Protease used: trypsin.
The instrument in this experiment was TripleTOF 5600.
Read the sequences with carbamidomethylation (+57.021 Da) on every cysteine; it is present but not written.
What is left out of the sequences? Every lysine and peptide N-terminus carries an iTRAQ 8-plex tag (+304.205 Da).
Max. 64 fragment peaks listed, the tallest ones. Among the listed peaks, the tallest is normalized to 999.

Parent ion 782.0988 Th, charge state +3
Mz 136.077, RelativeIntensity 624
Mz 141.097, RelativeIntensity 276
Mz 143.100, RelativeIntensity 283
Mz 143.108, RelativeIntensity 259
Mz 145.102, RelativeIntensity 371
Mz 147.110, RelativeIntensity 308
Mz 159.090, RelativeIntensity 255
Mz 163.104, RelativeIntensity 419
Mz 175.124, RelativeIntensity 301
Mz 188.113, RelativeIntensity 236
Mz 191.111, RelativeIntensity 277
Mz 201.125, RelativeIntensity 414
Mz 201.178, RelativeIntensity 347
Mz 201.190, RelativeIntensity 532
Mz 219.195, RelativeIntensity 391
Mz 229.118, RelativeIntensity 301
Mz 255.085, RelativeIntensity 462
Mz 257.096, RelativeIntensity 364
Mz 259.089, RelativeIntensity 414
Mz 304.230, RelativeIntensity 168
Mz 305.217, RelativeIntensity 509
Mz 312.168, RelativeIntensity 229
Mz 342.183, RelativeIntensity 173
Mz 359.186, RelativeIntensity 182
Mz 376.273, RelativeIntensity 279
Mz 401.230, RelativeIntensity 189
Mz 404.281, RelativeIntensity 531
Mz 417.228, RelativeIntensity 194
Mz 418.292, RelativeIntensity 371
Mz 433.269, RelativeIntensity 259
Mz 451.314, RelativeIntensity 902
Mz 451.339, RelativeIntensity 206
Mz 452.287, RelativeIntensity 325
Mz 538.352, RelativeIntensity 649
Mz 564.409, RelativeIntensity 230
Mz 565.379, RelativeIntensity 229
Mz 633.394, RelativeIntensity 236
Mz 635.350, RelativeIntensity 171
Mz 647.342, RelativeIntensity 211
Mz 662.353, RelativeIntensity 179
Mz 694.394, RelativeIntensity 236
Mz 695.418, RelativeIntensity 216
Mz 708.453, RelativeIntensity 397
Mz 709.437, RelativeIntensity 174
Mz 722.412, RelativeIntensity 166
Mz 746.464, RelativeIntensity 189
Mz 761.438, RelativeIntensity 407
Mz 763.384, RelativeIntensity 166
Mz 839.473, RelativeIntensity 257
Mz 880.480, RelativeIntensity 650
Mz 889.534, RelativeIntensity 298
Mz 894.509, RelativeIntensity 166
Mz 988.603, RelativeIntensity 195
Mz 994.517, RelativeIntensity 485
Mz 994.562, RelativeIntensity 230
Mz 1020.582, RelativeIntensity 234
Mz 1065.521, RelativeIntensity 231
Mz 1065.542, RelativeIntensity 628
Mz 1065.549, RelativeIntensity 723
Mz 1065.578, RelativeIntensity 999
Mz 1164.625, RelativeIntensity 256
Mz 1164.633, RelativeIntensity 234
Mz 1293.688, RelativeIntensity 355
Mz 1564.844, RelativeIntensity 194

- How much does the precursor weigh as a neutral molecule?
  Multiplying (m/z − 1.00728) by 3 gives a neutral mass of 2343.275 Da.

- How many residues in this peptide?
  16 residues long.

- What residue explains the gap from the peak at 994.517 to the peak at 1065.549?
  The distance between the peaks is 71.032, which fits the residue mass of alanine (A), 71.037.

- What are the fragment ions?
  451.314 [y(1)] | 452.287 [b(1)] | 538.352 [y(2)] | 694.394 [b(3)] | 708.453 [y(4)] | 880.480 [b(5)] | 994.517 [b(6)] | 1065.549 [b(7)] | 1164.625 [b(8)] | 1293.688 [b(9)]

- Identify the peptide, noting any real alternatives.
  FLEADNAVEVLMGISK
Match confidence: good, 90%
Other possibilities: none in contention

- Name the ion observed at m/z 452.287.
  The signal at m/z 452.287 corresponds to b(1), namely the first residue (F), charge 1+.

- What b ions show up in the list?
  b1, b3, b5, b6, b7, b8 and b9.